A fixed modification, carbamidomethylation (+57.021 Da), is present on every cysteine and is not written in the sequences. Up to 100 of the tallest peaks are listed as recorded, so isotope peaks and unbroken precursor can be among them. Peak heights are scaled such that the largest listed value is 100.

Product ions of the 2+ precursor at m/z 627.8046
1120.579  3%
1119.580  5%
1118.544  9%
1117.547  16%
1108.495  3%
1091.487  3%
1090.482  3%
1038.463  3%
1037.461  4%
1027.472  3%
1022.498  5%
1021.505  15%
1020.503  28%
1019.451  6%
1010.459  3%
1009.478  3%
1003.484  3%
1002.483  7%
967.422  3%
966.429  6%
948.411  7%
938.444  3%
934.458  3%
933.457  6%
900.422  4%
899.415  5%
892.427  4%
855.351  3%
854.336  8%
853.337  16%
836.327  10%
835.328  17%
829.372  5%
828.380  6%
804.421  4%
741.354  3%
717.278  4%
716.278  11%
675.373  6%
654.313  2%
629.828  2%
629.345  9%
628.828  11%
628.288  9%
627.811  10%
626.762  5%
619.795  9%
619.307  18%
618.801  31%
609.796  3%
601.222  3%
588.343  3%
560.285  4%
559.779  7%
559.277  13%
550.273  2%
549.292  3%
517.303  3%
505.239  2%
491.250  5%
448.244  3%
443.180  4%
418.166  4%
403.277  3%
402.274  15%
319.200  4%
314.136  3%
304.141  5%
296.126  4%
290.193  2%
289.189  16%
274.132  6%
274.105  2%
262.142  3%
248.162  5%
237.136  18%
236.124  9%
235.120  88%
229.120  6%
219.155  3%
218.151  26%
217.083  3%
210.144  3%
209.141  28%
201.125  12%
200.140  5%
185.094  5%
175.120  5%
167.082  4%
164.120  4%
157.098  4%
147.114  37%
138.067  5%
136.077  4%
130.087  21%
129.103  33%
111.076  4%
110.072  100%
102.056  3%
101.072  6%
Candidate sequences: {"HPSEESADIAAK": 0.99}
Modified residues: none
Monoisotopic mass: 1253.5888 Da
Share of listed intensity explained: 75%
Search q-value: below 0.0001
Measured neutral mass: 1253.595 Da
Order taken from the database: none
Explained peaks: y1 at 147.11; y2 at 218.15; y3 at 289.19; y4 at 402.27; y5 at 517.30; y6 at 588.34; y7 at 675.37; y8 at 804.42; y9 at 933.46; y10 at 1020.50; y11 at 1117.55; y11(2+) at 559.28; b2 at 235.12; b8 at 853.34; b9 at 966.43; b10 at 1037.46; b11 at 1108.50; y1-18 at 129.10; y1-17 at 130.09; y2-18 at 200.14; y2-17 at 201.13; y10-18 at 1002.48; y11-18(2+) at 550.27; b3-18 at 304.14; b8-18 at 835.33; b8-18(2+) at 418.17; b9-18 at 948.41; b10-18 at 1019.45; b11-18 at 1090.48; p-18(2+) at 618.80; p(2+) at 627.81; internal PS-28 at 157.10; internal PS-18 at 167.08; internal PS at 185.09; internal SE at 217.08; internal DI at 229.12; internal SAD at 274.11; internal PSE-18 at 296.13; internal PSE at 314.14; internal PSEE at 443.18; imm. E at 102.06; imm. H at 110.07; imm. H iso1 at 111.08; y2 iso1 at 219.16; b2 iso1 at 236.12; y3 iso1 at 290.19; y4 iso1 at 403.28; y11(2+) iso1 at 559.78; y11(2+) iso2 at 560.29; p-18(2+) iso1 at 619.31; b8-18 iso1 at 836.33; b8 iso1 at 854.34; y9 iso1 at 934.46; y10-18 iso1 at 1003.48; y10 iso1 at 1021.51; b10 iso1 at 1038.46; b11-18 iso1 at 1091.49; y11 iso1 at 1118.54

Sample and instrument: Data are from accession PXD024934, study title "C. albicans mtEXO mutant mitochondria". Species of origin: Candida albicans. Recorded for this sample: material: isolated mitochondria; extract: FASP trypsin digest. The protease here was trypsin. Recorded with HCD fragmentation (instrument: LTQ Orbitrap Elite).